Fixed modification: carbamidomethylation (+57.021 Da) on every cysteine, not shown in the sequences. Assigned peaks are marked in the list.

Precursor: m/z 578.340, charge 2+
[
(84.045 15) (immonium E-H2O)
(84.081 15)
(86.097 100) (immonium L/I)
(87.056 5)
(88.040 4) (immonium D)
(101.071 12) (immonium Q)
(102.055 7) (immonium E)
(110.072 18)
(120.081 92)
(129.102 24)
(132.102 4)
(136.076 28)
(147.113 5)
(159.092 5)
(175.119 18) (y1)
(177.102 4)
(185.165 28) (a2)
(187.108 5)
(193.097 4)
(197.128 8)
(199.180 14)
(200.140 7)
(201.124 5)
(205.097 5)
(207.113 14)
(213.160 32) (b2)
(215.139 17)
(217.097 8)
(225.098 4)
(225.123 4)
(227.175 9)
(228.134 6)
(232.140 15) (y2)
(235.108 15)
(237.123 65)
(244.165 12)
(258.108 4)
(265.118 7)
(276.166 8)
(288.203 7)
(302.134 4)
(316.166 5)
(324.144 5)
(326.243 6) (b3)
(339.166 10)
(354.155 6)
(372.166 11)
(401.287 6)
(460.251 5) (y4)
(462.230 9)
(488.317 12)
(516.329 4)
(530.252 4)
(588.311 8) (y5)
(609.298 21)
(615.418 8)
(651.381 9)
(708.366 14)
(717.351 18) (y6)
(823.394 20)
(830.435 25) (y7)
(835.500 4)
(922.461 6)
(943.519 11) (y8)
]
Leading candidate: VLILEQLDGR [near certain, 99%]
Explained intensity: 34%
Bonds covered: 7 of 9
Taxon: Dicentrarchus labrax
Measured neutral mass: 1154.665 Da
Order not shown by the fragments: V1-L2, L7-D8

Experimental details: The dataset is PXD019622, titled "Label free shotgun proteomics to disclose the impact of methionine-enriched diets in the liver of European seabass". organism=Dicentrarchus labrax. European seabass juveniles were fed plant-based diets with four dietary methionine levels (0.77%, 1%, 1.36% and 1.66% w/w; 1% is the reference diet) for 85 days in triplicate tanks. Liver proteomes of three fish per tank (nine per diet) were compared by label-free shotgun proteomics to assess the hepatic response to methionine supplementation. Experimental condition: material: liver; time: 85 days of feeding. enzyme=trypsin. Spectra from Q Exactive.